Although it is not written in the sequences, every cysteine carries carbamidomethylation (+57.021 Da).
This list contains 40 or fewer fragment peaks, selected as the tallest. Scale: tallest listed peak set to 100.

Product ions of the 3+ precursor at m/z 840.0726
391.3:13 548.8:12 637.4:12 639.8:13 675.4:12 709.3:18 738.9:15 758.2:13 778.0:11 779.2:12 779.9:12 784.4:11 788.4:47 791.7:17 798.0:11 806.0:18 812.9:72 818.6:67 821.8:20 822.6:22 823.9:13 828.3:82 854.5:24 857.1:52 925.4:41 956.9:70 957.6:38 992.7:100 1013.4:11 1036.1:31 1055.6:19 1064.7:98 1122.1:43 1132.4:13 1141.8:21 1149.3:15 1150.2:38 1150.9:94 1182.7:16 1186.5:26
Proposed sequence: M[Oxidation]AGDGSASLGTCVIGTVAGDLHDIGK
ID confidence: secure
Formula: C103H172N30O39S2
Error: +4.8 ppm
Explained intensity: 65%
Cleavages seen: 12 of 25
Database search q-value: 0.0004
Precursor neutral mass: 2517.196 Da
Ion assignments:
b4	391.3
b16-H2O++	738.9
y15++	778.0
b17-H2O++ or b9-H2O	788.4
b18-H2O++	823.9
y16++	828.3
y8	854.5
y17++	857.1
y9	925.4
y19++	956.9
y20++	992.7
y21++	1036.1
y22-H2O++	1055.6
y22++	1064.7
y23++	1122.1
y24-H2O++	1141.8
b24-H2O++	1149.3
y24++	1150.9
y12	1182.7
y25++ or b25++	1186.5

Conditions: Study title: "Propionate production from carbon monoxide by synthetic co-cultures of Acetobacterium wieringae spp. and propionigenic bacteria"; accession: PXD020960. The study's record names Acetobacterium wieringae and Anaerotignum neopropionicum DSM 3847. Peptides were generated by digestion with trypsin. These are CID spectra acquired on LTQ Orbitrap. Fragment masses are of low resolution, good to about 0.5 m/z.